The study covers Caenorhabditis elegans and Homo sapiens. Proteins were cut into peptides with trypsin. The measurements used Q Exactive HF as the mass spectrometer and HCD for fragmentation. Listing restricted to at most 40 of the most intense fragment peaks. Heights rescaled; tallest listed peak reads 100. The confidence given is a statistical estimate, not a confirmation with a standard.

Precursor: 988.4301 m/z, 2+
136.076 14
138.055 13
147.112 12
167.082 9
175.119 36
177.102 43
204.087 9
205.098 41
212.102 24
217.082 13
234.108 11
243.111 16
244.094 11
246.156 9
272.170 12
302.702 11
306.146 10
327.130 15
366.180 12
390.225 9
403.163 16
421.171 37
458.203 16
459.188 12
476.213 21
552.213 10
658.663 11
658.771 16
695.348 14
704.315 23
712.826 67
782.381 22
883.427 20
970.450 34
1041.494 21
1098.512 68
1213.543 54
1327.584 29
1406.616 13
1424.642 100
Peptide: GFTDMPNN(deam)GASTSSAGSFAR
ID confidence: 0.98
Competing matches: none
Matched intensity: 78%
Cleavages seen: 14 of 19
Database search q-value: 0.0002
Protein match: CCAAT/enhancer-binding protein homolog 1 (cebp-1, Q18909)
Location: 31-50
Protein's organism: Caenorhabditis elegans
Peak labels:
- 175.119: y1
- 246.156: y2
- 695.348: y7
- 782.381: y8
- 883.427: y9
- 970.450: y10
- 1041.494: y11
- 1098.512: y12
- 1213.543: y13
- 1327.584: y14
- 1424.642: y15
- 712.826: y15 2+
- 205.098: b2
- 306.146: b3
- 421.171: b4
- 552.213: b5
- 1406.616: y15-H2O
- 704.315: y15-NH3 2+
- 403.163: b4-H2O
- 177.102: a2
- 212.102: int PN
- 217.082: int TD
- 244.094: int N(deam)GA
- 327.130: int PNN(deam)